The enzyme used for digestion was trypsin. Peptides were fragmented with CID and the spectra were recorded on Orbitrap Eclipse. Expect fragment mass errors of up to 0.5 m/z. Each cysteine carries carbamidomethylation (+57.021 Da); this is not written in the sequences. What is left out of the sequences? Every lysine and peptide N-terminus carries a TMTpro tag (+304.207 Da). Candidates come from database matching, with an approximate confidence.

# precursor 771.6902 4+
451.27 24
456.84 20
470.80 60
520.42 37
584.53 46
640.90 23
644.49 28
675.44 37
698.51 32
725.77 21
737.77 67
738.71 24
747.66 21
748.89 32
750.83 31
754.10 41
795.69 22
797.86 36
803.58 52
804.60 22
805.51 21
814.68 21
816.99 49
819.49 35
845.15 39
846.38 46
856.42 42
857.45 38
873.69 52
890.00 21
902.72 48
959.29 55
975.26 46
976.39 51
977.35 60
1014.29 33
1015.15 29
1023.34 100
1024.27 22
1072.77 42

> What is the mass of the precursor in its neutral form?
The value is 3082.732 Da, the product of (m/z − 1.00728) and 4.

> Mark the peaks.
y6 644.49
y8 +PD 856.42
y12++ 795.69
y13++ +V 845.15
y14++ +D 902.72
y15++ +I 959.29
y16++ +Q 1023.34
y17++ +V 1072.77
b3 +IQE 675.44
b4 +Q 803.58
b5++ +H 470.80
b6++ +V 520.42
b7++ +Q 584.53
b8++ +I 640.90
b9++ +D 698.51
b4 13C 804.60

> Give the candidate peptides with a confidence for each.
IQEQHVQIDVDVSKPDLTAALR [0.99]

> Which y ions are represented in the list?
y6, y8, y12, y13, y14, y15, y16 and y17.

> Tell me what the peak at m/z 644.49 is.
The signal at m/z 644.49 corresponds to y6, namely the last 6 residues (LTAALR), charge 1+.

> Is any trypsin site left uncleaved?
No site was missed.

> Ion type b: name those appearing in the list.
b3, b4, b5, b6, b7, b8 and b9.